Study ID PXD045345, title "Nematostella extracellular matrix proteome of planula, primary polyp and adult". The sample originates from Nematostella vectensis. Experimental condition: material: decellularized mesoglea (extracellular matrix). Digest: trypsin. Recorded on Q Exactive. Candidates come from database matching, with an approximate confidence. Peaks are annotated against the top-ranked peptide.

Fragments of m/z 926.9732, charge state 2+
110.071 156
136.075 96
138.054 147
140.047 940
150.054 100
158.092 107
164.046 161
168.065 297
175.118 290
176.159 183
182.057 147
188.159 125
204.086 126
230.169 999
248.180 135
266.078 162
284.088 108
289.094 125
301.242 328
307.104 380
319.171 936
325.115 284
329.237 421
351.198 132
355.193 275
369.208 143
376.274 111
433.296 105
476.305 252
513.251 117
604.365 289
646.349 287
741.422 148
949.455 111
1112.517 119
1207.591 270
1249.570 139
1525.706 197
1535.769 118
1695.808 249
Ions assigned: y1 at 175.118 | y3 at 319.171 | y6 at 646.349 | y9 at 949.455 | y10 at 1112.517 | y11 at 1249.570 | b1 at 329.237 | b2 at 476.305 | b3 at 604.365 | b4 at 741.422 | b8 at 1207.591 | y1-NH3 at 158.092 | a1 at 301.242 | immonium H at 110.071 | immonium Y at 136.075 | cleaved tag at 230.169
ID: (+229.16)-VFQHYSTDVIDSGR
Match probability: 0.99
Modifications: a TMT 6/10/11-plex tag on the N-terminus
Chemical formula: C79[13C]4H126N21[15N]O26
Theoretical neutral mass: 1851.9318 Da
Explained intensity: 50%
From protein: Lamin (NEMVEDRAFT_v1g170348, A7SGD1)
Precursor neutral mass: 1851.932 Da